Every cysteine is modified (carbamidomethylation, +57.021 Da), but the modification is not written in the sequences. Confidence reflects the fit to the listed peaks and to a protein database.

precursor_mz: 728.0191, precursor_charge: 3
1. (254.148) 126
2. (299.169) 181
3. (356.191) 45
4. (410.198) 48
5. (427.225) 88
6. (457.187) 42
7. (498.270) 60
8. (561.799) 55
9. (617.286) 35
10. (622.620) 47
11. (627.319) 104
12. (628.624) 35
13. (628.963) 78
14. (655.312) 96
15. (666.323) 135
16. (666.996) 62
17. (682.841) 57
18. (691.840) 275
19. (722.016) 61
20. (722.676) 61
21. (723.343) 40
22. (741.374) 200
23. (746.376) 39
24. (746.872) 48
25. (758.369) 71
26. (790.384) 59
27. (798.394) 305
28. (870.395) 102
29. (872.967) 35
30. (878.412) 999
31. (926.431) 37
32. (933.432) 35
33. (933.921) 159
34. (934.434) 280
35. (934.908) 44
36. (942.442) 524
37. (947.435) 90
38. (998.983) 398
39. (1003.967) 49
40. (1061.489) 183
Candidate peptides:
* ANLQCNVEMQAINMHRPR	0.90
PTMs: only the fixed ones
Formula: C88H148N32O27S3
Calculated monoisotopic mass: 2181.0354 Da
Explained intensity: 70%
Cleavages seen: 8 of 17
Measured neutral mass: 2181.035 Da
Order not fixed by the main ion series: A1-N2, Q10-R18
Interpreted peaks: 299.169 [b3], 356.191 [NLQ internal], 410.198 [b4-NH3], 427.225 [b4], 561.799 [y9 2+], 627.319 [y10 2+], 628.624 [y15 3+], 666.323 [y16 3+], 682.841 [y11-H2O 2+], 691.840 [y11 2+], 722.016 [parent-H2O 3+], 741.374 [y12 2+], 798.394 [y13 2+], 878.412 [y14 2+], 933.432 [y15-H2O 2+], 933.921 [y15-NH3 2+], 942.442 [y15 2+], 947.435 [b16-NH3 2+], 998.983 [y16 2+]

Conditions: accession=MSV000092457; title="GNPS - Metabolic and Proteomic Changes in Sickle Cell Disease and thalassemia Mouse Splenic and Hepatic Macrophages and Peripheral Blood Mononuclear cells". The sample was sourced from Mus musculus. The study asks how macrophage metabolism and proteome are reprogrammed in two mouse models of beta-globin disorders: Berkeley sickle cell mice (Berk-ss) and beta-thalassemia mice (Hbbth3/+). Both are compared with background C57BL6/J mice. Spleen macrophages, liver macrophages and peripheral blood mononuclear cells were profiled by metabolomics and proteomics. The sample: material: spleen macrophages; health: beta-thalassemia; genotype: Hbbth3/+ (heterozygous beta1/beta2 globin deletion). Proteins were cut into peptides with trypsin. Recorded on timsTOF Pro 2.